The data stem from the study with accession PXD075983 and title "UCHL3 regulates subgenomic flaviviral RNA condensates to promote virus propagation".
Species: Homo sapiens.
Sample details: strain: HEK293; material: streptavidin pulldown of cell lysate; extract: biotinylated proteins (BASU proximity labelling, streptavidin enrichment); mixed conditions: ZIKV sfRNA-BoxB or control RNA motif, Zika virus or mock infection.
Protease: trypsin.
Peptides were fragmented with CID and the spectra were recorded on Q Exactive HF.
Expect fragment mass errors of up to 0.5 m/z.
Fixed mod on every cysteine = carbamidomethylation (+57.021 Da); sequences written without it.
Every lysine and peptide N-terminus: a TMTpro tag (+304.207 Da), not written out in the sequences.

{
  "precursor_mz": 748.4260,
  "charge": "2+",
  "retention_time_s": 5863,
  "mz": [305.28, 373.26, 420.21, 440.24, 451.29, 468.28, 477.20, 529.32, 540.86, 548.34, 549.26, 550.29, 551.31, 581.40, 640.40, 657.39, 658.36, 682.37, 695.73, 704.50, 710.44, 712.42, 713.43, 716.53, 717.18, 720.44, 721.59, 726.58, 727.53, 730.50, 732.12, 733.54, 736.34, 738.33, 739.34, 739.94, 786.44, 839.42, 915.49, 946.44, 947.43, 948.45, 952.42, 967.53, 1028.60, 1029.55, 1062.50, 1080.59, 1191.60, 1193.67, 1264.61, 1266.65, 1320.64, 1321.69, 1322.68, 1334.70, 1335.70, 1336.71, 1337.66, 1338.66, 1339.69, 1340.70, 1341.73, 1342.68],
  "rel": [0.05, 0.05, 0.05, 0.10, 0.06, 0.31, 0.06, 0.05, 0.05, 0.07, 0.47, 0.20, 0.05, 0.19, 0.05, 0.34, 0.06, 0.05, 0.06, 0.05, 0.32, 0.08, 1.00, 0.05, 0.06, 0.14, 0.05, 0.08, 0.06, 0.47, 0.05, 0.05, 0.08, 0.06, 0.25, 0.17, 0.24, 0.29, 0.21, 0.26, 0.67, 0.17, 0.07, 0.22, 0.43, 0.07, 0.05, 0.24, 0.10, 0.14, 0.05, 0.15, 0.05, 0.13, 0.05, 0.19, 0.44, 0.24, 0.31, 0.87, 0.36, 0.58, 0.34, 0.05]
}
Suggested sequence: YIEEQLLQR, 99%
Modifications: only the fixed ones; Elemental formula: C61[13C]7H111N15[15N]2O20; Mass error: +0.5 ppm; Bond coverage: 8 of 8; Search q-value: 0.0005; From protein: ADP-ribosylation factor-like protein 2-binding protein (ARL2BP, Q9Y2Y0); Protein's organism: Homo sapiens
Peak assignments: 529.32 is y4, 657.39 is y5 +Q, 786.44 is y6 +E, 915.49 is y7 +E, 1028.60 is y8 +I, 468.28 is b1 +Y, 581.40 is b2 +I, 710.44 is b3 +E, 839.42 is b4 +E, 967.53 is b5 +Q, 1080.59 is b6 +L, 1193.67 is b7 +L, 1321.69 is b8 +Q, 640.40 is y5-NH3, 1062.50 is b6-H2O, 440.24 is a1, 682.37 is a3, 739.34 is precursor-H2O^2, 658.36 is y5 iso1, 1029.55 is y8 iso1, 1322.68 is b8 iso1